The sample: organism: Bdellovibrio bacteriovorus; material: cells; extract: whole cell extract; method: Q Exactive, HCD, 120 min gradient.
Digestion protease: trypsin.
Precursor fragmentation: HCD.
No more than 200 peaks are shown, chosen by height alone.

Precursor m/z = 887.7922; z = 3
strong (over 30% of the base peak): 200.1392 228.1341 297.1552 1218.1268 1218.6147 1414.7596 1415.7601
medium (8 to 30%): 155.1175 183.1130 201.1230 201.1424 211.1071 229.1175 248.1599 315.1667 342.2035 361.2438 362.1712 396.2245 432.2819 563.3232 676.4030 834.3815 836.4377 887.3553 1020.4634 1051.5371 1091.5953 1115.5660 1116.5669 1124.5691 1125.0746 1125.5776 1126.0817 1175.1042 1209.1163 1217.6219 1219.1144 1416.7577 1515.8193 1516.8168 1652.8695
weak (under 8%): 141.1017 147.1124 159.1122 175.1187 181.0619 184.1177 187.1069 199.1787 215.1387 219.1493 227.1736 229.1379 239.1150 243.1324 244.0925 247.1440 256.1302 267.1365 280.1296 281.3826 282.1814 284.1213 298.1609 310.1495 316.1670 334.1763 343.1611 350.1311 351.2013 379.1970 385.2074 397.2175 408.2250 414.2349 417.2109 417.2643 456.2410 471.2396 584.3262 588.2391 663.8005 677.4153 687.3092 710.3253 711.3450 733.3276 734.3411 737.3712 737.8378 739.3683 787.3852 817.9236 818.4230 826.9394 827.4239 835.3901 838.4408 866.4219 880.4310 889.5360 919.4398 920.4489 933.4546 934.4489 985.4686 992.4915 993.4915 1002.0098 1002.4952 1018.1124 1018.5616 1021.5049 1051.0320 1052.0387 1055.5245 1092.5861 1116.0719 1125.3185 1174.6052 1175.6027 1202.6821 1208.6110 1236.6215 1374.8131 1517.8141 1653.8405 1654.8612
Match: NLSVFVDYAHTPDALENVLMALTK
ID confidence: 0.99
Lower-ranked matches: none in contention
Calculated mass: 2660.3520 Da; Share of listed intensity explained: 67%; Protein match: UDP-N-acetylmuramoyl-L-alanyl-D-glutamate--2,6-diaminopimelate ligase (murE, Q6MIF4); Observed mass: 2660.355 Da; Residues whose order the peaks leave open: N1-L2, V6-A9, P12-D13, A14-L15, E16-V18
Interpreted peaks:
147.1124	y1
159.1122	internal SV-28
183.1130	internal LS-18
184.1177	internal LS-18 M+1
187.1069	internal SV
200.1392	a2
201.1230	internal LS
201.1424	a2 M+1
211.1071	b2-17
215.1387	internal LT
219.1493	internal VF-28
228.1341	b2
229.1379	b2 M+1
239.1150	internal HT
243.1324	internal LE
244.0925	internal EN
247.1440	internal VF
248.1599	y2
297.1552	b3-18
298.1609	b3-18 M+1
310.1495	internal AHT
315.1667	b3
316.1670	internal LMA
334.1763	internal SVF
343.1611	internal ENV
361.2438	y3
362.1712	internal FVD
396.2245	b4-18
414.2349	b4
432.2819	y4
563.3232	y5
676.4030	y6
826.9394	y15^2+
920.4489	b8-18
1018.5616	y9
1051.0320	y19^2+
1051.5371	y19^2+ M+1
1052.0387	y19^2+ M+2
1124.5691	y20^2+
1125.0746	y20^2+ M+1
1125.5776	y20^2+ M+2
1126.0817	y20^2+ M+3
1202.6821	y11
1208.6110	y22-18^2+
1209.1163	y22-17^2+
1217.6219	y22^2+
1218.1268	y22^2+ M+1
1414.7596	y13
1415.7601	y13 M+1
1416.7577	y13 M+2
1515.8193	y14
1516.8168	y14 M+1
1517.8141	y14 M+2
1652.8695	y15